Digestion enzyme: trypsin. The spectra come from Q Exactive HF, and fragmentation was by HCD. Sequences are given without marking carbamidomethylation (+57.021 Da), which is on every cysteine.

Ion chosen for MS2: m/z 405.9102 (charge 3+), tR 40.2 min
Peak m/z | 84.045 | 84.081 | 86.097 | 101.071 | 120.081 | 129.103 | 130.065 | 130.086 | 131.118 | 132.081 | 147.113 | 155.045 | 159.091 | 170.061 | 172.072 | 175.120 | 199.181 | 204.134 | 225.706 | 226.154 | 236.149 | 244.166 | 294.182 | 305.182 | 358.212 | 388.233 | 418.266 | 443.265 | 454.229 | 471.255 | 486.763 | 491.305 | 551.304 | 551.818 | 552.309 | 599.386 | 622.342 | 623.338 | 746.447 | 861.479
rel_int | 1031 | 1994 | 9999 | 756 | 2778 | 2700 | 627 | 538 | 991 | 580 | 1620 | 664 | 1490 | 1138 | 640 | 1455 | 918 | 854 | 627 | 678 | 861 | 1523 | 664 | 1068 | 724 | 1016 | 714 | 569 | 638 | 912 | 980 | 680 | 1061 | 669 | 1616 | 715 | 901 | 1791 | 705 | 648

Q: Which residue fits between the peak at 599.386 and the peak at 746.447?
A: The step is 147.061; phenylalanine (F) has residue mass 147.068 and matches it.

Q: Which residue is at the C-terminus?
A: Lysine, written K.

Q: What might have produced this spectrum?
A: ILQDFLKNPK
P(correct): 0.99
Other possibilities: nothing close

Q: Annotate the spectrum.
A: 86.097 = imm(L/I), 120.081 = imm(F), 129.103 = y1-H2O, 84.081 = imm(K-NH3), 147.113 = y1, 244.166 = y2, 84.045 = imm(Q-NH3), 486.763 = y8-NH3 2+, 199.181 = a2, 101.071 = imm(Q), 358.212 = y3, 599.386 = y5, 746.447 = y6, 226.154 = y2-H2O, 551.818 = y9 2+, 861.479 = y7, 130.086 = y1-NH3